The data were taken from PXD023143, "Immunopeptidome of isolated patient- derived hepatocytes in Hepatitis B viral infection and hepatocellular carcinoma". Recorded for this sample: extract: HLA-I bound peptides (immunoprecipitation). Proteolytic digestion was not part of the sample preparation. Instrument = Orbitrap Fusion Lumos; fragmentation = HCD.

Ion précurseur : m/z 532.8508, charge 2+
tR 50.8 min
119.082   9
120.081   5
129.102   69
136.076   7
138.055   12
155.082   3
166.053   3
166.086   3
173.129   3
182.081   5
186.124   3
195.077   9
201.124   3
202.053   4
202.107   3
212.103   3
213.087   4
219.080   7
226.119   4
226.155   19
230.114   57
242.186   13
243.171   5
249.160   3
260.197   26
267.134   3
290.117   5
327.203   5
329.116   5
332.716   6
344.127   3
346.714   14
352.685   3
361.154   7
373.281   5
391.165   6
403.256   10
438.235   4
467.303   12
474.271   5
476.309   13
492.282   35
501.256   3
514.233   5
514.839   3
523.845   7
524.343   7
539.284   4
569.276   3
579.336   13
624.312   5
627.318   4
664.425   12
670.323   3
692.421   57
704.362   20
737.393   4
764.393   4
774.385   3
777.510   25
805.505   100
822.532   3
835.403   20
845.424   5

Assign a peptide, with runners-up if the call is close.
HRVSVILKL - 0.99

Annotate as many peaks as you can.
242.186 y2-H2O; 243.171 y2-NH3; 260.197 y2; 346.714 b6(2+); 373.281 y3; 403.256 b7(2+); 467.303 b8(2+); 523.845 parent-H2O(2+); 524.343 parent-NH3(2+); 579.336 b5; 664.425 a6; 692.421 b6; 777.510 a7; 805.505 b7
Likely also present: TQMPDPKTF [z=2] - 166.086 y1; 230.114 b2; 267.134 y2; 361.154 b3; 492.282 y4; 704.362 y6; 835.403 y7